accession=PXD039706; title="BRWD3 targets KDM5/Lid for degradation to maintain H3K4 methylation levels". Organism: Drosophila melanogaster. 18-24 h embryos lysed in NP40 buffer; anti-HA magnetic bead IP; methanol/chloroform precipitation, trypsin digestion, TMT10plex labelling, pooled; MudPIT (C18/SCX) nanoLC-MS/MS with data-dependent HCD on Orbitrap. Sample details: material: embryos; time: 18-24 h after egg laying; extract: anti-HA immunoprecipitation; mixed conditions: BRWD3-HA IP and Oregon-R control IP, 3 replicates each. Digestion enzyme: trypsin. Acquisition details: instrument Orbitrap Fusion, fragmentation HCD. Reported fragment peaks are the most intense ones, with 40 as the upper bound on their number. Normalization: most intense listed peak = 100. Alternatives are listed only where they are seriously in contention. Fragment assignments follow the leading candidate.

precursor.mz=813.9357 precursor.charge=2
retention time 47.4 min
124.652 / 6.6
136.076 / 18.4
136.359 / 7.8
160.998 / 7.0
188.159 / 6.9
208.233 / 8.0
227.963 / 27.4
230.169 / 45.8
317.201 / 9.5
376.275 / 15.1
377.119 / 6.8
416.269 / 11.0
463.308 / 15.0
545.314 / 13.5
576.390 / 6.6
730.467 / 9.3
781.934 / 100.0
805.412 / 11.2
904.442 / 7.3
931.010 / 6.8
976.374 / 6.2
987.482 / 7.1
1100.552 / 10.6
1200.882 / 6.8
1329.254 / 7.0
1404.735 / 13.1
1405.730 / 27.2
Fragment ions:
p-64^2+	781.934
intact tag	230.169
y1	376.275
y2	463.308
b3	545.314
p-17^2+	805.412
b2	416.269
b1	317.201
y5-64	730.467
b6	904.442
b7-64	987.482
y3	576.390
Best candidate: (tmt)-SVEQC(cam)AM(ox)ISK(tmt) - 0.99
Modified residues: a TMT 6/10/11-plex tag on the N-terminus, carbamidomethylation on C5, oxidation on M7 and a TMT 6/10/11-plex tag on K10
Formula: C62[13C]8H121N15[15N]2O22S2
Theoretical neutral mass: 1625.8523 Da
Precursor error: +2.8 ppm
Share of listed intensity explained: 60%
Source protein: Ribonucleoside-diphosphate reductase large subunit (RnrL, P48591)
Residues: 245-254
Residues whose order the peaks leave open: Q4-A6